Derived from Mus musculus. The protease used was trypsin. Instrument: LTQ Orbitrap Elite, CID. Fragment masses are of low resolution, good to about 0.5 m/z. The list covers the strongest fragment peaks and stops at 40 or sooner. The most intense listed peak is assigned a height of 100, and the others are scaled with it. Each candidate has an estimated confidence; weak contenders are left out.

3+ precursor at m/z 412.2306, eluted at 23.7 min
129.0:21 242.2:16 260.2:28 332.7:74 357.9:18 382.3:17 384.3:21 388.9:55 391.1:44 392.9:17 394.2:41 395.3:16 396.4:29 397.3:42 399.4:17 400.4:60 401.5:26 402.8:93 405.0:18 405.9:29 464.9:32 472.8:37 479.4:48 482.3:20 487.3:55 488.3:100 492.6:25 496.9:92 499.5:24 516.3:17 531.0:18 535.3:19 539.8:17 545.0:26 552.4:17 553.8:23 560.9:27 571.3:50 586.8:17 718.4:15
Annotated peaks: 260.2 = y2 | 332.7 = y5++ | 397.3 = y6++ | 539.8 = y8++ | 571.3 = b4 | 718.4 = b5 | 488.3 = b7++ | 545.0 = b8++ | 242.2 = y2-H2O | 479.4 = b7-H2O++ | 129.0 = a1 or y1-H2O
Rank 1: (cam)-VREEFKELK, good, 85%
Mods: carbamidomethylation on the N-terminus | Elemental formula: C55H91N15O17 | Precursor mass error: -1.4 ppm | Intensity explained: 32% | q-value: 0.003 | From protein: Prelamin-A/C (Lmna, P48678) | Species: Mus musculus | Neutral mass: 1233.670 Da